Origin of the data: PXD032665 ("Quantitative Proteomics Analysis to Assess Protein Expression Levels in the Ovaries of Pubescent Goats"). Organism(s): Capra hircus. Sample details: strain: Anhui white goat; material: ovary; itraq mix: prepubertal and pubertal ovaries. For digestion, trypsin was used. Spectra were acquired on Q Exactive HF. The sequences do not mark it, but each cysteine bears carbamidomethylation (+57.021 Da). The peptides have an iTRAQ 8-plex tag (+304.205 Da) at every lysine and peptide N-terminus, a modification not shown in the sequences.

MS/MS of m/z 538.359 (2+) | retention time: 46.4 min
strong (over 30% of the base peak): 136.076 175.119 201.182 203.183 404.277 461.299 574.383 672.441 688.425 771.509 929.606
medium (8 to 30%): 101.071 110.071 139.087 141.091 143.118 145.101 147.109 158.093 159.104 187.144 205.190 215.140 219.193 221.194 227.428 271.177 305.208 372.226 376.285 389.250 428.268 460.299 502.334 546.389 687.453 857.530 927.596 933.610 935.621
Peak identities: 175.119 (y1) | 389.250 (y3) | 502.334 (y4) | 672.441 (y6) | 404.277 (b1) | 461.299 (b2) | 574.383 (b3) | 158.093 (y1-NH3) | 271.177 (y2-NH3) | 372.226 (y3-NH3) | 376.285 (a1) | 546.389 (a3)
Suggested sequence: VGILTLR [98%]
PTMs: only the fixed ones
Backbone bonds with an ion: 5 of 6
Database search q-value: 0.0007
Source protein: THO complex subunit 5 (THOC5, A0A8C2PNF5)
Species: Capra hircus
Order not fixed by the main ion series: T5-L6